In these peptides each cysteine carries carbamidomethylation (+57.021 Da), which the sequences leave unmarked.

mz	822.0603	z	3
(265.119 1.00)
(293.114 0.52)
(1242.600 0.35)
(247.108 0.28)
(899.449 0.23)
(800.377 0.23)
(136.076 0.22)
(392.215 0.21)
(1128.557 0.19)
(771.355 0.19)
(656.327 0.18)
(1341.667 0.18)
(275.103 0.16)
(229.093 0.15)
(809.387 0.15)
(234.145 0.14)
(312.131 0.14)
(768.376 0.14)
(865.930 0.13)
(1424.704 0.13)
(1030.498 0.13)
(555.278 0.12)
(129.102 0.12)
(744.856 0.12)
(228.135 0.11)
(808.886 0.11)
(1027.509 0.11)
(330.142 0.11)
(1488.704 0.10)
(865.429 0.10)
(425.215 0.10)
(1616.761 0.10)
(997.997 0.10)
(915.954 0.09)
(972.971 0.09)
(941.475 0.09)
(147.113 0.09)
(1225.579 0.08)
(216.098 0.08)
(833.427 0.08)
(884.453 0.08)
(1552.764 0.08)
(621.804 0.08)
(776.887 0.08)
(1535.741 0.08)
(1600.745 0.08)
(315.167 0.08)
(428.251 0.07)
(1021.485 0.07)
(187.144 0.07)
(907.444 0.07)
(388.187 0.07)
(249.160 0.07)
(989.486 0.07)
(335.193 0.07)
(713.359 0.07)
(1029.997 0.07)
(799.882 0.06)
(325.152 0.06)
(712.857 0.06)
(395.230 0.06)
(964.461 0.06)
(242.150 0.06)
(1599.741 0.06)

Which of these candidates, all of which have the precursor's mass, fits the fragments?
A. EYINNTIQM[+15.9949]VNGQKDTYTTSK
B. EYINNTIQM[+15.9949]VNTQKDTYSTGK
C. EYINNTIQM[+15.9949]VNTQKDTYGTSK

Option C: EYINNTIQM[+15.9949]VNTQKDTYGTSK.

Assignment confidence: high, 99%
Fragment assignments: 265.12 = a2; 293.11 = b2; 1242.60 = y11; 247.11 = internal M[+15.9949]V; 899.45 = y8; 800.38 = y14-NH3++; 136.08 = Y immonium; 392.22 = y4; 1128.56 = y10; 771.36 = y7; 656.33 = y6; 1341.67 = y12; 275.10 = b2-H2O; 229.09 = internal NN; 809.39 = y14++ isotope; 234.15 = y2; 312.13 = internal NNT-H2O; 865.93 = y15++ isotope; 1424.70 = y13-CH4SO; 1030.50 = y18++ isotope; 555.28 = y5; 129.10 = y1-H2O; 744.86 = y13++; 228.14 = internal IN; 808.89 = y14++; 1027.51 = y9; 330.14 = internal NNT; 1488.70 = y13; 865.43 = y15++; 1616.76 = y14; 998.00 = y18-CH4SO++; 915.95 = y16++; 972.97 = y17++; 147.11 = y1; 1225.58 = y11-NH3; 216.10 = internal NT; 833.43 = y15-CH4SO++; 1552.76 = y14-CH4SO; 621.80 = y11++; 776.89 = y14-CH4SO++; 1600.75 = y14-NH3 isotope; 315.17 = internal VNT; 1021.49 = y18-NH3++; 907.44 = y16-NH3++; 388.19 = b3-H2O; 335.19 = y3; 713.36 = y13-CH4SO++ isotope; 1030.00 = y18++; 799.88 = y14-H2O++; 712.86 = y13-CH4SO++; 964.46 = y17-NH3++; 242.15 = internal IQ; 1599.74 = y14-NH3